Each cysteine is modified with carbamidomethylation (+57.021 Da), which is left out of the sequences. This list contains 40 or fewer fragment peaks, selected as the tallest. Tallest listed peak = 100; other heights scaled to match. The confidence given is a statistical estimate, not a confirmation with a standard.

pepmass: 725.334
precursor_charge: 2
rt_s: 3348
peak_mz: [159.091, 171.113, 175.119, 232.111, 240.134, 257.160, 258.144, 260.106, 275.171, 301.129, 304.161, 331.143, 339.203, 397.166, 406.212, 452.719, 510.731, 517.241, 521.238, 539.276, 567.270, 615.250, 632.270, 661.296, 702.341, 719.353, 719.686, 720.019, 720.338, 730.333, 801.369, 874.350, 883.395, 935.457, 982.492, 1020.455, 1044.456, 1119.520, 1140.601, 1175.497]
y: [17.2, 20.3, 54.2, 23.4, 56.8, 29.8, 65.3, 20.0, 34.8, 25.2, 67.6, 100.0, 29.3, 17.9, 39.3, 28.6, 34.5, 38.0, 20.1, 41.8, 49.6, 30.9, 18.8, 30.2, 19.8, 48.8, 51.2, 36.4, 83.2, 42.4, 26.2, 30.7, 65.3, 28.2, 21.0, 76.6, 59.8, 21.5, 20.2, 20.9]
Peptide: GLCVHYAQDMQK
Reliability: 0.99
Monoisotopic mass: 1448.6541 Da | Bond coverage: 9 of 11 | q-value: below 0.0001
Labelled peaks: 171.11 b(2), 232.11 int. CV-28, 257.16 y(2)-18, 258.14 y(2)-17, 260.11 int. CV, 275.17 y(2), 301.13 int. HY, 331.14 b(3), 397.17 int. CVH, 406.21 y(3), 510.73 y(8)(2+), 521.24 y(4), 539.28 a(5), 567.27 b(5), 632.27 y(5)-17, 702.34 a(6), 720.34 y(6), 730.33 b(6), 801.37 b(7), 883.40 y(7), 1020.46 y(8), 1044.46 b(9), 1119.52 y(9), 1175.50 b(10)

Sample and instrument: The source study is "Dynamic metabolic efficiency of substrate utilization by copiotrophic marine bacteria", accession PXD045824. Organisms in this study: Alteromonas macleodii and Ruegeria pomeroyi DSS-3. Sample conditions: strain: DSS-3; material: cells; medium: glucose + acetate. Enzymatic digestion was performed using trypsin. The mass spectrometer was Orbitrap Fusion.